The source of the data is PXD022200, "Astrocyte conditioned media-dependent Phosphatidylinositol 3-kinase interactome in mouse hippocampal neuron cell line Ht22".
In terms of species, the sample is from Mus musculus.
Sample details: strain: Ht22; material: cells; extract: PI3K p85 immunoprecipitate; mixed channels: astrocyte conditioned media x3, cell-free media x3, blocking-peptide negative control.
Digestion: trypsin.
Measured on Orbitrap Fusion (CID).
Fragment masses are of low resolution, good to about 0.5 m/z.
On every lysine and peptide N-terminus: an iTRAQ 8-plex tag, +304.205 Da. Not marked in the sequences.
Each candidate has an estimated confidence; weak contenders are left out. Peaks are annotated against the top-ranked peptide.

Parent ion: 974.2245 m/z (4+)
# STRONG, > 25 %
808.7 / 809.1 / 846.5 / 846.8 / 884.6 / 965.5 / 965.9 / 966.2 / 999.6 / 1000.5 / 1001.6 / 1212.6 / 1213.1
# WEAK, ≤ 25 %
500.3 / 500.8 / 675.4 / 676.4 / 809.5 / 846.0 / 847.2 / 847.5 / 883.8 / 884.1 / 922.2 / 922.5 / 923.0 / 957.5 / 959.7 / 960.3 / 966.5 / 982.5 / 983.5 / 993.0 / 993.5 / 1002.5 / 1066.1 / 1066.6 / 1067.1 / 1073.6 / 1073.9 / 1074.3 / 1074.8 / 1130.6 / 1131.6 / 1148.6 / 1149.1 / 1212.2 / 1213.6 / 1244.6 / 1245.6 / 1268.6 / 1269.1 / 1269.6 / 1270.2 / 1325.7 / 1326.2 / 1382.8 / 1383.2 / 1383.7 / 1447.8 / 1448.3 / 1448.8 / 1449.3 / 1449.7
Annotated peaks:
675.4: y5
999.6: y8 +PNL
500.3: y8++
1130.6: y9 +M
1244.6: y10 +N
957.5: b11++
993.0: b12++ +A
1066.6: b13++ +F
1212.6: b15++ +YE
1269.1: b16++ +I
1325.7: b17++ +L
1382.8: b18++ +N
1448.3: b19++ or y21-H2O++
Proposed sequence: ADN[+0.9840]NFNKEQQN[+0.9840]AFYEILNMPNLNEEQR, outside chance or ADNNFN[+0.9840]KEQQN[+0.9840]AFYEILNMPNLNEEQR, outside chance or ADNN[+0.9840]FNKEQQN[+0.9840]AFYEILNMPNLNEEQR, outside chance or ADN[+0.9840]NFN[+0.9840]KEQQNAFYEILNMPNLNEEQR, outside chance
Neutral mass: 3892.869 Da